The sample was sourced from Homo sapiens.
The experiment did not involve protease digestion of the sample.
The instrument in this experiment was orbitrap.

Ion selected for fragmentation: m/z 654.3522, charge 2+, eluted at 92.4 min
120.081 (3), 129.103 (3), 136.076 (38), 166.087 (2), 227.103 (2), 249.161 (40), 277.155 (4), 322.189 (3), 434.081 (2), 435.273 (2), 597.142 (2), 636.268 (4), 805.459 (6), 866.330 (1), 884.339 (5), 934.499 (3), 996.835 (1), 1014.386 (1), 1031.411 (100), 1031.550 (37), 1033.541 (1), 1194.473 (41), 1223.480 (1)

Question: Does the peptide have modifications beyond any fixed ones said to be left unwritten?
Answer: Negative.

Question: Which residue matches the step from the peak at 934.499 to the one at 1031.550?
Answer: Gap: 97.051 | Match: proline (P) | Residue mass: 97.053

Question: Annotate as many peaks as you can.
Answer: y1 +F = 166.087; y2 +R = 322.189; y6 = 805.459; y7 +E = 934.499; y8 +P = 1031.550; b2 +IY = 277.155; a2 = 249.161; PE internal = 227.103; immonium F = 120.081; immonium Y = 136.076

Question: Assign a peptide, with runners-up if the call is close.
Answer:
* IYPELQIERF, probability 98%

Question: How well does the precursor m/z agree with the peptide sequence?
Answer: The calculated m/z equals 654.3533; accordingly, the error equals -1.8 ppm.